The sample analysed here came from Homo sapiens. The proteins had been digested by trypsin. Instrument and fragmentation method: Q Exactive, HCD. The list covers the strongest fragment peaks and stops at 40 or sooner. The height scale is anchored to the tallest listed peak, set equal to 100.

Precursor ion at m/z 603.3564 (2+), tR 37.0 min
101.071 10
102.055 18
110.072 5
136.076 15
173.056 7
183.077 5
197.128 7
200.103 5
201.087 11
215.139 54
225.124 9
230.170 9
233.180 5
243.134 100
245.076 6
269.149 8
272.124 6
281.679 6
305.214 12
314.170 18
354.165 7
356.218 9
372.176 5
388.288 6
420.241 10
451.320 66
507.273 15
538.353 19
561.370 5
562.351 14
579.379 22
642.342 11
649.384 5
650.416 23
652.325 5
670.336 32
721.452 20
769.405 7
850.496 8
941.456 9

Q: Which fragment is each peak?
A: y1 = 451.320, y2 = 579.379, y3 = 650.416, y4 = 721.452, y5 = 850.496, b2 = 243.134, b3 = 356.218, y2-18 = 561.370, y2-17 = 562.351, b2-18 = 225.124, a2 = 215.139, internal EA-18 = 183.077, internal AQ = 200.103, internal EA = 201.087, internal EAA = 272.124, internal LEA = 314.170, internal ELE-18 = 354.165, internal ELE = 372.176, imm Q = 101.071, imm E = 102.055, intact tag = 305.214

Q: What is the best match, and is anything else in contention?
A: LELEAAQK(+304.21) (confidence 99%)

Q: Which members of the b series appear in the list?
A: b2 and b3.

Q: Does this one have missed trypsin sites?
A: It has none.